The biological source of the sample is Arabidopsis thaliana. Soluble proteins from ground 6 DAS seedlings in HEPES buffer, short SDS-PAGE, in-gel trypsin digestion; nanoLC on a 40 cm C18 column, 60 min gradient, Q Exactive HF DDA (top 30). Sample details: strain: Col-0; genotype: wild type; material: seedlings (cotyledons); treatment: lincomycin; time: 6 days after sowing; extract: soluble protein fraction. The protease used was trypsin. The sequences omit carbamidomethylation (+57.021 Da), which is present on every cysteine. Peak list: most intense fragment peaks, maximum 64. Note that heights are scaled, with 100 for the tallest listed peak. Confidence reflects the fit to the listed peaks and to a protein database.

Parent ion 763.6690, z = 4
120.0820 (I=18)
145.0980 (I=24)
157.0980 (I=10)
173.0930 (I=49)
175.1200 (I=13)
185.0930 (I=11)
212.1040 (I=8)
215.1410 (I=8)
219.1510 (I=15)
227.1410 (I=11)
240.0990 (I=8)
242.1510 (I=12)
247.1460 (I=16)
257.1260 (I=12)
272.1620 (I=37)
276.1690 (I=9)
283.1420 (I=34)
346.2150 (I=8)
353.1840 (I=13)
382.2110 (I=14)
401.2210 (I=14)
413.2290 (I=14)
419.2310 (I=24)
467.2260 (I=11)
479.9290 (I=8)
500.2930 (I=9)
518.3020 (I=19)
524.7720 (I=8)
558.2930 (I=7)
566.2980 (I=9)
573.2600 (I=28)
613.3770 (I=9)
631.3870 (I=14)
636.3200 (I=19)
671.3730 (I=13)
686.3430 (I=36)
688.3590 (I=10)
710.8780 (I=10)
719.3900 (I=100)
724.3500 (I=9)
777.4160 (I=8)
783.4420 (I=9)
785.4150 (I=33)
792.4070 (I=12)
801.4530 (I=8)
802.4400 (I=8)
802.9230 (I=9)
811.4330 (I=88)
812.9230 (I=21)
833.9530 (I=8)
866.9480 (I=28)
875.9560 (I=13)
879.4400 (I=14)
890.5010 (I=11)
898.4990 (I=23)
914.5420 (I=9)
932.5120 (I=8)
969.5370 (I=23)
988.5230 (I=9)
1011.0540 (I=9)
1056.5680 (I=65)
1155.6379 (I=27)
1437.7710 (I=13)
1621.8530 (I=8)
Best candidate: TAVFVLSTLQQIEPSPGQVSALVLCHTR - near certain
Molecular formula: C135H223N37O41S
Theoretical neutral mass: 3050.6223 Da
Bonds covered: 18 of 27
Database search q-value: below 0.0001
Measured neutral mass: 3050.647 Da
Residues the ladder does not order: T1-A2, S7-I12, P14-S15, P16-Q18
Identified fragments:
  175.1200 y_1
  276.1690 y_2
  413.2290 y_3
  573.2600 y_4
  686.3430 y_5
  785.4150 y_6
  898.4990 y_7
  969.5370 y_8
  1056.5680 y_9
  1155.6379 y_10
  1437.7710 y_13
  719.3900 y_13^2+
  479.9290 y_13^3+
  1621.8530 y_15
  811.4330 y_15^2+
  875.9560 y_16^2+
  173.0930 b_2
  272.1620 b_3
  419.2310 b_4
  518.3020 b_5
  631.3870 b_6
  710.8780 y_13-NH3^2+
  802.9230 y_15-NH3^2+
  866.9480 y_16-H2O^2+
  401.2210 b_4-H2O
  500.2930 b_5-H2O
  613.3770 b_6-H2O
  801.4530 b_8-H2O
  914.5420 b_9-H2O
  145.0980 a_2
  157.0980 internal PS-CO
  185.0930 internal PS
  215.1410 internal TL
  219.1510 internal VF-CO
  242.1510 internal LQ
  247.1460 internal VF
  257.1260 internal QQ
  283.1420 internal PGQ
  346.2150 internal VFV
  382.2110 internal PGQV
  467.2260 internal PSPGQ
  566.2980 internal PSPGQV
  120.0820 immonium F